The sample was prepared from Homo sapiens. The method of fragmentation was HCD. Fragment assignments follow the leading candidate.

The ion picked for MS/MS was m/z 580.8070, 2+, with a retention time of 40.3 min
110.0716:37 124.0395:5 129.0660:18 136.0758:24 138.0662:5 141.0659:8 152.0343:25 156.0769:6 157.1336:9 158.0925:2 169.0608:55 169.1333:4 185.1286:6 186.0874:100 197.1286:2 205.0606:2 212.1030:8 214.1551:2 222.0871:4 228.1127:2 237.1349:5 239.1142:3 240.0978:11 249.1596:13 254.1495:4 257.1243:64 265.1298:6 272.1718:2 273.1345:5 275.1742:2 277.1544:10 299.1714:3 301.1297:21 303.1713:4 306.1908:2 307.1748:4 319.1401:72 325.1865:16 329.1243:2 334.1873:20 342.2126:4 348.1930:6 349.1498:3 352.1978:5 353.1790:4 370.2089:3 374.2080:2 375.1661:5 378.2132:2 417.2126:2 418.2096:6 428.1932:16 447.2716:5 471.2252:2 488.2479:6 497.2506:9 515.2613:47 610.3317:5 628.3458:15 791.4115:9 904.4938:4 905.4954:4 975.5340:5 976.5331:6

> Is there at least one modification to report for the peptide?
The answer is no.

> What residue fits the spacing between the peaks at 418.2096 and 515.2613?
It works out to 97.0517, which fits proline (P) (residue mass 97.0528).

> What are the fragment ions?
mz,ion
319.14,y2
418.21,y3
515.26,y4
628.35,y5
791.41,y6
904.49,y7
975.53,y8
186.09,b2
257.12,b3
370.21,b4
301.13,y2-18
497.25,y4-18
169.06,b2-17
239.11,b3-18
240.10,b3-17
352.20,b4-18
353.18,b4-17
158.09,a2
342.21,a4
157.13,int(AL-28)
169.13,int(PV-28)
185.13,int(AL)
197.13,int(PV)
237.13,int(VH)
249.16,int(LY-28)
277.15,int(LY)
334.19,int(PVH)
348.19,int(ALY)
374.21,int(YLP)
447.27,int(LPVH)
110.07,imm(H)
136.08,imm(Y)
905.50,y7 iso1
976.53,y8 iso1

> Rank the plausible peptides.
GQALYLPVHY
How sure: 0.99